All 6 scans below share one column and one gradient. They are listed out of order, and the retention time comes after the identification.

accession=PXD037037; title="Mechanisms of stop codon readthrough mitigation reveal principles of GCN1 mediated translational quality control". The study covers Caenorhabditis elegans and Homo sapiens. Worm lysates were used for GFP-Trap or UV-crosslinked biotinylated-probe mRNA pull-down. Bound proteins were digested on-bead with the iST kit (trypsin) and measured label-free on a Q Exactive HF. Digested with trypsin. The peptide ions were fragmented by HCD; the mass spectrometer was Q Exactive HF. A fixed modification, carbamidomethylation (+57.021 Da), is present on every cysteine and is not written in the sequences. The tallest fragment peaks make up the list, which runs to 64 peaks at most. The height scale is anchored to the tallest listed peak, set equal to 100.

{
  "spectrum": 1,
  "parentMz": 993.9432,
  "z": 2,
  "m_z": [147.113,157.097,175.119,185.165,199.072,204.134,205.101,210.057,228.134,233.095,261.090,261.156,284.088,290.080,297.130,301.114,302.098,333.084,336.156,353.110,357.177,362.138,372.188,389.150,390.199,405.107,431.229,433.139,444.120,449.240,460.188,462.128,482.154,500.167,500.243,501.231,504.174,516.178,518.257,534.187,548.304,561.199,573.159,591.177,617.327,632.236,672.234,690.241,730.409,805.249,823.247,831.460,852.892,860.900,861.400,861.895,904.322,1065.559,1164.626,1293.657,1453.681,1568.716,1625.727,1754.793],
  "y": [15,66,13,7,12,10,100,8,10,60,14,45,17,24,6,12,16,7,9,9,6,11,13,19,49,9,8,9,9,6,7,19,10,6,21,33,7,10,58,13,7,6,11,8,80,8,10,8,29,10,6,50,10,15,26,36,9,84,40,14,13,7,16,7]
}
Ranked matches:
* TMEGDCEVAYTIVQEGGK [0.99]
Ion assignments:
  147.11 y1
  204.13 y2
  205.10 a2
  228.13 internal VQ
  233.10 b2
  261.09 internal ME
  261.16 y3
  284.09 internal EGD-H2O
  290.08 internal CE
  302.10 internal EGD
  333.08 internal GDC
  336.16 internal AYT
  357.18 internal VQE
  362.14 b3
  372.19 y4-H2O
  389.15 internal CEV
  390.20 y4
  405.11 internal DCE
  433.14 internal MEGD
  449.24 internal AYTI
  460.19 internal CEVA
  462.13 internal EGDC
  500.24 y5-H2O
  501.23 y5-NH3
  504.17 internal DCEV
  516.18 b5-H2O
  518.26 y5
  534.19 b5
  617.33 y6
  730.41 y7
  805.25 b7-H2O
  831.46 y8
  904.32 b8-H2O
  1065.56 y10
  1164.63 y11
  1293.66 y12
  1568.72 y14
  1754.79 y16
RT: 108.1 min

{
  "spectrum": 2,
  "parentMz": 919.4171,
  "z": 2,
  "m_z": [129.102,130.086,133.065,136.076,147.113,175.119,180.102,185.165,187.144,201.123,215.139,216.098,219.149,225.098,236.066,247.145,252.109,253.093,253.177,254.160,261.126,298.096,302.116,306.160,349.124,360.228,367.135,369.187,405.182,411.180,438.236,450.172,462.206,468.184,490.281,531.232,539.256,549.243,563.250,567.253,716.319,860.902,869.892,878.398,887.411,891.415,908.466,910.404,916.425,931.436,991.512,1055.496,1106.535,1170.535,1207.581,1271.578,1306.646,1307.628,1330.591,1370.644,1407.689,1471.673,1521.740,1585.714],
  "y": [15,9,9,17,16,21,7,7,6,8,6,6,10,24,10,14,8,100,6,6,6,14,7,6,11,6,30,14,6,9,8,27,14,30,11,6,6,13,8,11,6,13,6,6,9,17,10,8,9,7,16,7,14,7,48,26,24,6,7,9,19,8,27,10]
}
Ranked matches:
* DHNTVTDM[Oxidation]SSMIALMR [0.95]
Ion assignments:
  175.12 y1
  201.12 internal TV
  216.10 internal NT
  225.10 a2
  252.11 internal HN
  253.09 b2
  306.16 y2
  349.12 b3-H2O
  367.14 b3
  450.17 b4-H2O
  468.18 b4
  490.28 y4
  539.26 a5
  549.24 b5-H2O
  567.25 b5
  887.41 precursor-CH4SO++
  908.47 y8
  910.40 precursor-H2O++
  991.51 y9-CH4SO
  1055.50 y9
  1106.54 y10-CH4SO
  1170.54 y10
  1207.58 y11-CH4SO
  1271.58 y11
  1306.65 y12-CH4SO
  1370.64 y12
  1407.69 y13-CH4SO
  1471.67 y13
  1521.74 y14-CH4SO
  1585.71 y14
RT: 107.9 min

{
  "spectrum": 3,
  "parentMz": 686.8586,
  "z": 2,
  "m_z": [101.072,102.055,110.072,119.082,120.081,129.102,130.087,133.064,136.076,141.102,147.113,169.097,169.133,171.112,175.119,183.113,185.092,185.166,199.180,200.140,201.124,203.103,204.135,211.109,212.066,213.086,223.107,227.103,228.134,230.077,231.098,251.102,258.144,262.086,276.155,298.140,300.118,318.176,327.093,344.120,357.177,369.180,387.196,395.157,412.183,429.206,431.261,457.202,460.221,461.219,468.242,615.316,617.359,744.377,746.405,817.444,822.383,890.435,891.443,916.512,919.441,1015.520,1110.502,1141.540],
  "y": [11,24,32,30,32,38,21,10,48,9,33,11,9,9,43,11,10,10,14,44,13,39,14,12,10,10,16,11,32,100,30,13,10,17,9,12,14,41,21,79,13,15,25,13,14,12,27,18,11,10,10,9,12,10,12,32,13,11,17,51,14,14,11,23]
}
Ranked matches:
* DNNIVAESVINGK [0.99]
Ion assignments:
  102.06 immonium E
  129.10 y1-H2O
  130.09 y1-NH3
  147.11 y1
  204.14 y2
  212.07 b2-H2O
  230.08 b2
  318.18 y3
  327.09 b3-NH3
  344.12 b3
  429.21 a4
  431.26 y4
  457.20 b4
  617.36 y6
  746.41 y7
  817.44 y8
  916.51 y9
RT: 89.7 min

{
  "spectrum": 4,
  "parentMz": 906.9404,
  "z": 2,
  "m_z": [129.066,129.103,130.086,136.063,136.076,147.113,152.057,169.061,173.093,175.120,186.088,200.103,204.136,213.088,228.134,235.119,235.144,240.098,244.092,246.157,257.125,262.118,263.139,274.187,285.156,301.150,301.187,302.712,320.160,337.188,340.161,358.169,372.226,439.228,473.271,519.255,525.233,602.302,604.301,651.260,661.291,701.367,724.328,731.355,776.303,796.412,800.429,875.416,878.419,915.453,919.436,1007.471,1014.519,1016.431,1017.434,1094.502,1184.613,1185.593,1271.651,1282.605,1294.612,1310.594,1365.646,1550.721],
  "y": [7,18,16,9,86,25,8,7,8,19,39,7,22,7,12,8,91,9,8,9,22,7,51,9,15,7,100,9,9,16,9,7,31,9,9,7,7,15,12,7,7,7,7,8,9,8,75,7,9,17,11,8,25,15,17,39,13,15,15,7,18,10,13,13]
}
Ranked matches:
* YVGQATVSEFEETAPGK [0.99]
Ion assignments:
  129.10 y1-H2O
  130.09 y1-NH3
  136.08 immonium Y
  147.11 y1
  173.09 internal AT
  186.09 internal GQ
  200.10 internal QA
  204.14 y2
  235.14 a2
  257.13 internal GQA
  263.14 b2
  285.16 internal VGQ
  301.15 internal QAT
  301.19 y3
  320.16 b3
  372.23 y4
  473.27 y5
  519.26 b5
  602.30 b6-H2O
  701.37 b7-H2O
  731.36 y7
  878.42 y8
  1007.47 y9
  1094.50 y10
  1294.61 y12
  1365.65 y13
  1550.72 y15
RT: 98.6 min

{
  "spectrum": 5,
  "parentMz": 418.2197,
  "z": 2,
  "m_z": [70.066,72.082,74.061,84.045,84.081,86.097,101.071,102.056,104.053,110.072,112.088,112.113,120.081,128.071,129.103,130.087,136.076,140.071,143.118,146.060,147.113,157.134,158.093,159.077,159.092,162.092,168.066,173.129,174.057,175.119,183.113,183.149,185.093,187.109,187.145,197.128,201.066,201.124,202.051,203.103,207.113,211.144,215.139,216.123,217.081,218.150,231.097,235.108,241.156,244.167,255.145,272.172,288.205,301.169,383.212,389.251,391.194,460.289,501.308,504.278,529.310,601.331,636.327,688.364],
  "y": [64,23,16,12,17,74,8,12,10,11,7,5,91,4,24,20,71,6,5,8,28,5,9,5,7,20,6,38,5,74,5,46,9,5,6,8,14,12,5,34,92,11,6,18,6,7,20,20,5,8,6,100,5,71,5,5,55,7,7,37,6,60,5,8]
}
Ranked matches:
* FSPISER [0.98]
Ion assignments:
  70.07 immonium P
  84.05 immonium E-H2O
  86.10 immonium L/I
  102.06 immonium E
  112.09 immonium R-NH3
  120.08 immonium F
  158.09 y1-NH3
  173.13 internal IS-CO
  175.12 y1
  183.11 internal IS-H2O
  183.15 internal PI-CO
  185.09 internal SP
  201.12 internal IS
  207.11 a2
  211.14 internal PI
  217.08 internal SE
  235.11 b2
  301.17 y5++
  391.19 y3
  504.28 y4
  601.33 y5
  688.36 y6
RT: 45.4 min

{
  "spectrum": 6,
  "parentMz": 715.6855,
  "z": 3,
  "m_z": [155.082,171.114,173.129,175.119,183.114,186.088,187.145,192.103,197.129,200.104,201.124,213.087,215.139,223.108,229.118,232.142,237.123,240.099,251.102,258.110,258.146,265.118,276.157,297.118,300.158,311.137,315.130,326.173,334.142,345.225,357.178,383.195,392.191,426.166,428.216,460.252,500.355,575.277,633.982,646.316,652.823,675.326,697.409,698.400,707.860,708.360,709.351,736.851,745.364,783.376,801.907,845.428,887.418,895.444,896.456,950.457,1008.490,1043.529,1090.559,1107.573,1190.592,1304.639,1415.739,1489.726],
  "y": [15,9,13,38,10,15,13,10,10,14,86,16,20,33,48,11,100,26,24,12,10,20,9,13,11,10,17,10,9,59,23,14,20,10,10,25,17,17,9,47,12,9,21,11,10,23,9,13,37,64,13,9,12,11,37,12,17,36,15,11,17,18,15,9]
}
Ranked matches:
* VEQADIGQNFFLHADDIGR [0.99]
Ion assignments:
  171.11 internal IG
  175.12 y1
  186.09 internal GQ
  200.10 internal QA
  201.12 a2
  229.12 b2
  232.14 y2
  240.10 internal EQ-H2O
  258.11 internal EQ
  300.16 internal ADI
  315.13 internal QAD
  345.23 y3
  357.18 b3
  392.19 y7++
  428.22 b4
  460.25 y4
  575.28 y5
  646.32 y6
  652.82 y11++
  736.85 y13-NH3++
  745.36 y13++
  783.38 y7
  801.91 y14++
  896.46 y8
  950.46 y17-NH3++
  1043.53 y9
  1190.59 y10
  1304.64 y11
  1489.73 y13
RT: 131.5 min